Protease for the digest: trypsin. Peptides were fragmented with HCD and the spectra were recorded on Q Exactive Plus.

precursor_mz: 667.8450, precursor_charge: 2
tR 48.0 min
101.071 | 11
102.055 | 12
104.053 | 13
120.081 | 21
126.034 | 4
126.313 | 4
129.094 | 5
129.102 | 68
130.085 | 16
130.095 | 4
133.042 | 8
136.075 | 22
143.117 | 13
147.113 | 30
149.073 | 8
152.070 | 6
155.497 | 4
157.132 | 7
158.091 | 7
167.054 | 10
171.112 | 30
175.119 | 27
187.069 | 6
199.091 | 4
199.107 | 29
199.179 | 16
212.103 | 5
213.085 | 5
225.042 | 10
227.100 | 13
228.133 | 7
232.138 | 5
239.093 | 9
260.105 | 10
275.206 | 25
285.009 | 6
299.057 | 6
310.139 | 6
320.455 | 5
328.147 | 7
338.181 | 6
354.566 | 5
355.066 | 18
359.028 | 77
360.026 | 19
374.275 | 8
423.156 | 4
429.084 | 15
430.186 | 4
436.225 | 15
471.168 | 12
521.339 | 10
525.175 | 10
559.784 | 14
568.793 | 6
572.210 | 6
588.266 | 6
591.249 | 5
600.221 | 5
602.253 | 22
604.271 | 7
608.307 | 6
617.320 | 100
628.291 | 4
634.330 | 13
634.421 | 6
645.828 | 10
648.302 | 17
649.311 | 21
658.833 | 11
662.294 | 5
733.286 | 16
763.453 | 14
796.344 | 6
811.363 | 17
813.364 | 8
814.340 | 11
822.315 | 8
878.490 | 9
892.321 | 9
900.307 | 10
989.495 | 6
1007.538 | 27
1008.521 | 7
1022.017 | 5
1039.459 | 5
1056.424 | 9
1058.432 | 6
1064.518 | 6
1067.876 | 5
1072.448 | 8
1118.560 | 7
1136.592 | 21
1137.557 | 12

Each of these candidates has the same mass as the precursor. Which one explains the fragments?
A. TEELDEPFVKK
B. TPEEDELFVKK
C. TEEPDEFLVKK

B

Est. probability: 0.99
Ion assignments: 617.320 is y(10)++ | 129.102 is y(1)-H2O | 171.112 is a(2) | 147.113 is y(1) | 199.107 is b(2) | 1007.538 is y(8) | 275.206 is y(2) | 1136.592 is y(9) | 120.081 is immonium F | 130.085 is y(1)-NH3 | 559.784 is y(9)-H2O++ | 471.168 is int(PEED) | 102.055 is immonium E | 814.340 is b(7) | 658.833 is parent-H2O++ | 521.339 is y(4) | 878.490 is y(7) | 374.275 is y(3) | 328.147 is b(3) | 1118.560 is y(9)-H2O | 568.793 is y(9)++ | 608.307 is y(10)-H2O++ | 572.210 is b(5) | 796.344 is b(7)-H2O | 634.421 is y(5) | 310.139 is b(3)-H2O